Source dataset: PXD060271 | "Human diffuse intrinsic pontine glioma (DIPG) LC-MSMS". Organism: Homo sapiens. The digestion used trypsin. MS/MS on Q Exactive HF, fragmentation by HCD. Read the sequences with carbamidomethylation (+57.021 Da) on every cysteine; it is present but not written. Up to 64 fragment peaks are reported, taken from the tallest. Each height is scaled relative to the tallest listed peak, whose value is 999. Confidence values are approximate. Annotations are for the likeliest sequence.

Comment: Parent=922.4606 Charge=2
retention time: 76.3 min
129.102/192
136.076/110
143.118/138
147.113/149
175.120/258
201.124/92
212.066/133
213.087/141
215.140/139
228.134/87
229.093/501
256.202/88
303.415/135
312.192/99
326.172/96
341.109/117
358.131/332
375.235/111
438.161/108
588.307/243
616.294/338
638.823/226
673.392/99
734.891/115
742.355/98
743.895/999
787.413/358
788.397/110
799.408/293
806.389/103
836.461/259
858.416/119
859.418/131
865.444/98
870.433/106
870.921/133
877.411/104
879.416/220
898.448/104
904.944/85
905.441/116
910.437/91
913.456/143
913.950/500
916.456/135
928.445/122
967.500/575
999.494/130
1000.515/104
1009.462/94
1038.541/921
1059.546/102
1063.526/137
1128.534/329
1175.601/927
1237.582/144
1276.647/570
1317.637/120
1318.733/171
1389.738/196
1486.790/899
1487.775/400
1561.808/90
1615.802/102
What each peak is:
- 743.895: y13++
- 1175.601: y10
- 1038.541: y9
- 1486.790: y13
- 967.500: y8
- 1276.647: y11
- 229.093: b2
- 913.950: prec-NH3++
- 358.131: b3
- 799.408: y14-H2O++
- 836.461: y7
- 175.120: y1
- 588.307: y10++
- 638.823: y11++
- 1389.738: y12
- 913.456: prec-H2O++
- 215.140: int. LT
- 212.066: b2-NH3
- 859.418: b8-H2O
- 341.109: b3-NH3
- 734.891: y13-H2O++
- 375.235: y3
- 136.076: imm Y
- 438.161: b4-NH3
- 877.411: b8
- 806.389: b7
- 1615.802: y14
- 312.192: int. PLT
- 673.392: y6
- 865.444: y15++
- 201.124: int. SL
- 228.134: int. NL
Peptide: NNEPLTHAMYNLASLR
ID confidence: secure, 99%
Next best: none found
PTMs: none; Calculated monoisotopic mass: 1842.9047 Da; Error: +1.1 ppm; Intensity explained: 66%; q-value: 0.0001; Neutral mass: 1842.907 Da; Order taken from the database: N11-A13, S14-L15